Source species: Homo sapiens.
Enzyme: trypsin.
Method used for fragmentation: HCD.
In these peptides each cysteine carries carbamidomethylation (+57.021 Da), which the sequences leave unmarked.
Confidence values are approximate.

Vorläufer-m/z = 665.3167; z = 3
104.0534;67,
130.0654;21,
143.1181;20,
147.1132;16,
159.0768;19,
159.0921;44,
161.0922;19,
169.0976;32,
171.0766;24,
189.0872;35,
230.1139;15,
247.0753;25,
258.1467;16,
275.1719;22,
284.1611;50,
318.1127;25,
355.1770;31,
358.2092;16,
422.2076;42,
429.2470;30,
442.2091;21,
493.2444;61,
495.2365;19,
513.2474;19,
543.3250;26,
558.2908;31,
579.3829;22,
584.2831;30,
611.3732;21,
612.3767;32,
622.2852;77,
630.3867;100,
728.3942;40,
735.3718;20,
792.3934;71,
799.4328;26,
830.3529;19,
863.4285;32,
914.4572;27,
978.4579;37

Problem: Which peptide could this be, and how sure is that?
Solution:
1) TSLPAWSAAMDAGLEAM[Oxidation]QK - 0.99

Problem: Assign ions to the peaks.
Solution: {"104.0534": "immonium M", "147.1132": "y1", "159.0768": "int SA", "159.0921": "immonium W", "161.0922": "a2", "169.0976": "int PA", "171.0766": "b2-H2O", "189.0872": "b2", "230.1139": "int SAA", "247.0753": "int MD", "258.1467": "y2-NH3", "275.1719": "y2", "284.1611": "b3-H2O", "318.1127": "int AMD", "355.1770": "int PAW", "358.2092": "y3-CH4SO", "422.2076": "y3", "429.2470": "y4-CH4SO", "442.2091": "int PAWS", "493.2444": "y4", "513.2474": "int PAWSA", "558.2908": "y5-CH4SO", "584.2831": "int PAWSAA", "622.2852": "y5", "728.3942": "y7-CH4SO", "735.3718": "y6", "792.3934": "y7", "799.4328": "y8-CH4SO", "863.4285": "y8", "914.4572": "y9-CH4SO", "978.4579": "y9"}

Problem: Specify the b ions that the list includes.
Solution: b2.

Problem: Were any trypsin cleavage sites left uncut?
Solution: Zero.

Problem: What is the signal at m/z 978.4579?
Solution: You are looking at y9 at m/z 978.4579, which corresponds to the last 9 residues (DAGLEAMQK), charge 1+.